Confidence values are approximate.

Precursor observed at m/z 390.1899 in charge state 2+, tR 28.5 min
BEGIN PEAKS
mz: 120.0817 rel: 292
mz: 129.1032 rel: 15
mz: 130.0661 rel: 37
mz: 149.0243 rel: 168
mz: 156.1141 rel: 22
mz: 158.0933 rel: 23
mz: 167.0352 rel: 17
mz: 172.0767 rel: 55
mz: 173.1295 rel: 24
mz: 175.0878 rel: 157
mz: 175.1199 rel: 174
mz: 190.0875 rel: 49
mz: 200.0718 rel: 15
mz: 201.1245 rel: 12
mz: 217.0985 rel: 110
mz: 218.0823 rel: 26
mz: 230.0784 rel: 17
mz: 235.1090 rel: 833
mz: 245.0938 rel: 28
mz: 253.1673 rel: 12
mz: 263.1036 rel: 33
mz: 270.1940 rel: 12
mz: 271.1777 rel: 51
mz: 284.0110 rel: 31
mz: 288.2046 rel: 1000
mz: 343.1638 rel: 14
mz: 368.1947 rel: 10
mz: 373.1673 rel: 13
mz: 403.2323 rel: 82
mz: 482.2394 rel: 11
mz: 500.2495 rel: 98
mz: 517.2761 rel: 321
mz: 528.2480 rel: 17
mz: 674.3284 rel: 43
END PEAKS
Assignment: DFNDIR (confidence 95%)
Molecular formula: C33H50N10O12 | Calculated mass: 778.3610 Da | Neutral mass: 778.365 Da
Ion assignments: 288.20 y2, 235.11 a2, 517.28 y4, 120.08 imm. F, 175.12 y1, 500.25 y4-NH3, 403.23 y3, 271.18 y2-NH3, 263.10 b2, 245.09 b2-H2O, 158.09 y1-NH3, 230.08 int(ND), 343.16 int(NDI), 270.19 y2-H2O

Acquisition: Biological source: Homo sapiens. Peptides were generated by digestion with trypsin. Peptides were fragmented with HCD.